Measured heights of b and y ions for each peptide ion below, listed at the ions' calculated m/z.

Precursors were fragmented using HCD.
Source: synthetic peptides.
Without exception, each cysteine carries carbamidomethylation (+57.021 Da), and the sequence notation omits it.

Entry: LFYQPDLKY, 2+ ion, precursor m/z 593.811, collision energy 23
```text
1073.530 ... 12 (y8)
1005.540 ... 4 (b8)
926.462 ... 79 (y7)
877.445 ... 8 (b7)
764.361 ... 5 (b6)
763.398 ... 14 (y6)
635.340 ... 78 (y5)
552.282 ... 22 (b4)
538.287 ... 2 (y4)
537.269 ... 9 (y8++)
503.274 ... 3 (b8++)
463.735 ... 29 (y7++)
424.223 ... 18 (b3)
423.260 ... 15 (y3)
310.176 ... 16 (y2)
261.160 ... 100 (b2)
182.081 ... 13 (y1)
```

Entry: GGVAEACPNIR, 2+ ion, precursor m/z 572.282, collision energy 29
```text
930.446 ... 74 (y8)
859.409 ... 81 (y7)
730.366 ... 100 (y6)
659.329 ... 58 (y5)
645.266 ... 3 (b7)
499.299 ... 61 (y4)
485.235 ... 5 (b6)
465.727 ... 6 (y8++)
414.198 ... 8 (b5)
365.687 ... 1 (y6++)
330.168 ... 4 (y5++)
288.203 ... 1 (y2)
285.156 ... 17 (b4)
214.119 ... 48 (b3)
175.119 ... 7 (y1)
```

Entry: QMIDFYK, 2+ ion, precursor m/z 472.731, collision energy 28
```text
816.396 ... 11 (y6)
798.349 ... 3 (b6)
685.356 ... 74 (y5)
572.271 ... 100 (y4)
457.245 ... 45 (y3)
343.181 ... 15 (y5++)
310.176 ... 32 (y2)
260.106 ... 6 (b2)
147.113 ... 33 (y1)
```

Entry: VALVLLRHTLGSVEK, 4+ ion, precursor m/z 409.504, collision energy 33
```text
1139.653 ... 1 (y10)
1026.569 ... 3 (y9)
902.593 ... 2 (b8)
870.468 ... 7 (y8)
733.409 ... 10 (y7)
732.948 ... 7 (y13++)
676.406 ... 89 (y12++)
632.361 ... 14 (y6)
626.872 ... 100 (y11++)
570.330 ... 31 (y10++)
519.277 ... 51 (y5)
513.788 ... 8 (y9++)
502.324 ... 4 (b9++)
488.968 ... 2 (y13+++)
462.256 ... 11 (y4)
451.800 ... 2 (b8++)
451.273 ... 4 (y12+++)
435.738 ... 1 (y8++)
418.251 ... 1 (y11+++)
383.271 ... 9 (b7++)
375.224 ... 14 (y3)
284.197 ... 24 (b3)
276.155 ... 39 (y2)
171.113 ... 25 (b2)
147.113 ... 53 (y1)
```